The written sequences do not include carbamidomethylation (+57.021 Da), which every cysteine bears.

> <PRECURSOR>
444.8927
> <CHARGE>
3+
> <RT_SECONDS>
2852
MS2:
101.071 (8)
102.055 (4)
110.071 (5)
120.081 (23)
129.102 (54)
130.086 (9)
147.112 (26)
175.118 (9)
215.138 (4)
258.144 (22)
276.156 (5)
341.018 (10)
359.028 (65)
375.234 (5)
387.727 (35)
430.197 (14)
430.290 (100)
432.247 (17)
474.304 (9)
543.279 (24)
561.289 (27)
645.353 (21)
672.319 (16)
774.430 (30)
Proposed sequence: DKDALTQEGVEK
Confidence: near certain, 99%
Mods: none
Chemical formula: C55H93N15O23
Mass error: -0.5 ppm
Explained intensity: 42%
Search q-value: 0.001
Source protein: Septum site-determining protein MinD (minD, Q88M42)
Location: 93-104
Order not fixed by the main ion series: D1-A4, T6-Q7, G9-V10
Explained peaks: y1-H2O+ 129.102, y5+ 561.289, y1+ 147.112, b5+ 543.279, y2-H2O+ 258.144, y4+ 432.247, y6-NH3+ 672.319, b4+ 430.197, y1-NH3+ 130.086, imm(Q) 101.071, y2+ 276.156, imm(E) 102.055

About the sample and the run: The analysed material came from Pseudomonas putida KT2440. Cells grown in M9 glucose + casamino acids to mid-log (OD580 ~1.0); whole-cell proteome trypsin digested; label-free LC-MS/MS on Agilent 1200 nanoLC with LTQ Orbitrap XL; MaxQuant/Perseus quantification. Experimental condition: strain: PaW85 (KT2440 isogenic); material: whole cells; genotype: wild type; medium: M9 glucose + casamino acids; time: mid-log phase. The protein sample was treated with trypsin for digestion. The mass spectrometer used for acquisition was LTQ Orbitrap XL.